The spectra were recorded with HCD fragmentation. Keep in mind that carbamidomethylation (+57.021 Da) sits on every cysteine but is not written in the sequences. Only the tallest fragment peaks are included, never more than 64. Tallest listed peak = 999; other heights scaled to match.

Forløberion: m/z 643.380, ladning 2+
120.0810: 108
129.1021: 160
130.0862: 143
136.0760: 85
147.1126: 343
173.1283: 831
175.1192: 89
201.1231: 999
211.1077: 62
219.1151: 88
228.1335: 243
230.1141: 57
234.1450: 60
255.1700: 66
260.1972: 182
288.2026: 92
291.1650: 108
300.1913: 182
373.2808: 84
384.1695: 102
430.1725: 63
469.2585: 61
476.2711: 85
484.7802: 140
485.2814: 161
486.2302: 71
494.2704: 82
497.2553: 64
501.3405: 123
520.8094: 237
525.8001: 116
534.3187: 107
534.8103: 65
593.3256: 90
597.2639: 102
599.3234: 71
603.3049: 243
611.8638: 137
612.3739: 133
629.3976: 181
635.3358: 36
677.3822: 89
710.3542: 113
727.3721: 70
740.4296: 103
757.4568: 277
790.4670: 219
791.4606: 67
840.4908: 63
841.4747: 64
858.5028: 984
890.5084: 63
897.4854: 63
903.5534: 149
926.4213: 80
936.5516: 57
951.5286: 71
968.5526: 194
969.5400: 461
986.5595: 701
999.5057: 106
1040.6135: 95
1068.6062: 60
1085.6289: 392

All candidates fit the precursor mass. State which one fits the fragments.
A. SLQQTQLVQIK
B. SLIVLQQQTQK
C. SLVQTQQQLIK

The answer is C, SLVQTQQQLIK.

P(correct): 99%
Annotated peaks:
- b2+, 201.1231
- y7+, 858.5028
- a2+, 173.1283
- y8+, 986.5595
- y8-NH3+, 969.5400
- y9+, 1085.6289
- y1+, 147.1126
- y6+, 757.4568
- int. VQ, 228.1335
- y8-H2O+, 968.5526
- y2+, 260.1972
- b3+, 300.1913
- y5+, 629.3976
- y8-H2O++ isotope, 485.2814
- y1-H2O+, 129.1021
- y1-NH3+, 130.0862
- y8-H2O++, 484.7802
- y5-NH3+, 612.3739
- y4+, 501.3405
- y9-H2O++, 534.3187
- y6-NH3+, 740.4296
- y3+, 373.2808
- int. QTQQ, 486.2302
- y9-NH3++, 534.8103
- y7-NH3+, 841.4747
- y7-H2O+, 840.4908
- y9-NH3+, 1068.6062
- int. QT, 230.1141